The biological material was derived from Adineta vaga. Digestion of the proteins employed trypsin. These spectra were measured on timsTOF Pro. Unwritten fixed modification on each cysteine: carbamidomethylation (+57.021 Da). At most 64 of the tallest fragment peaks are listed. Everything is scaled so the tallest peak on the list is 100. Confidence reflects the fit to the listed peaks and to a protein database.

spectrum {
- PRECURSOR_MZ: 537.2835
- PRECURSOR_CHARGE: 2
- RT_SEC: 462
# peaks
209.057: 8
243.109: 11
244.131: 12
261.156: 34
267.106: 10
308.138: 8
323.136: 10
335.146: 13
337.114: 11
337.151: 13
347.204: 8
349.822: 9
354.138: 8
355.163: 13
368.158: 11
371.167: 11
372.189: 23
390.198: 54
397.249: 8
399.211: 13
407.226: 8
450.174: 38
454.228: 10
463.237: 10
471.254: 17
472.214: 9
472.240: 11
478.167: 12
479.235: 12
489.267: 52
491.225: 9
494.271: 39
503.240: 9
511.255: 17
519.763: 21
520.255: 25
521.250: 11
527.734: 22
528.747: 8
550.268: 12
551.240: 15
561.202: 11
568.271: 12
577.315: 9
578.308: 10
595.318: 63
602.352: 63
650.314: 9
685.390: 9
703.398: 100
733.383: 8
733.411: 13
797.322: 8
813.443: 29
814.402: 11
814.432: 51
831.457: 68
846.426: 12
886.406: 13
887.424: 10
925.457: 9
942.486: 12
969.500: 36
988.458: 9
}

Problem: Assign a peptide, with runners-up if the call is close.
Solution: NQQTLVENK, 0.99

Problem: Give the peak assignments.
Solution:
y(2) 261.156
y(3) 390.198
y(4) 489.267
y(5) 602.352
y(6) 703.398
y(7) 831.457
b(2) 243.109
b(3) 371.167
b(4) 472.214
y(2)-NH3 244.131
y(3)-H2O 372.189
y(4)-H2O 471.254
y(4)-NH3 472.240
y(6)-H2O 685.390
y(7)-H2O 813.443
y(7)-NH3 814.432
y(7)-H2O²⁺ 407.226
y(8)-NH3 942.486
b(3)-NH3 354.138
b(5)-NH3 568.271

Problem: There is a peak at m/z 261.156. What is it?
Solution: m/z 261.156 is labelled y(2), which refers to the last 2 residues (NK), charge 1+.

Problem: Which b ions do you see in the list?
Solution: b2, b3 and b4.

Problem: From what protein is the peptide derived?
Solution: 40S ribosomal protein S7 (EDS130_LOCUS35769, Q56J84, Adineta ricciae), residues 159 to 167 (other genes whose proteins hold it: 4).

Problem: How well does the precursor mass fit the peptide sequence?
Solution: The mass error is +1.1 ppm, as the calculated m/z is 537.2829.